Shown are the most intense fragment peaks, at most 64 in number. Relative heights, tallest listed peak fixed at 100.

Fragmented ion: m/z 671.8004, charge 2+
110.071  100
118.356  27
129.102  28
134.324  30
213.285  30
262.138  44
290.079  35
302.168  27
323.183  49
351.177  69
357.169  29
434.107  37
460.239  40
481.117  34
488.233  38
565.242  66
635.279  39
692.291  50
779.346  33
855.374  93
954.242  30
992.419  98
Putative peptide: AAAHHYGAQC[Propionamide]DK
Confidence: 70%
Other possibilities: none
Interpreted peaks:
- y2, 262.14
- y5, 635.28
- y6, 692.29
- y7, 855.37
- y8, 992.42
- y9 2+, 565.24
- b4, 351.18
- b5, 488.23
- b8, 779.35
- y1-H2O, 129.10
- a4, 323.18
- a5, 460.24
- internal C[Propionamide]D, 290.08
- H immonium, 110.07

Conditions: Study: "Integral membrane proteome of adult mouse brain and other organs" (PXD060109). This one is from Mus musculus. Conditions of this sample: genotype: wild type; material: skeletal muscle; extract: integral membrane fraction (carbonate-extracted); time: adult. Enzyme: trypsin.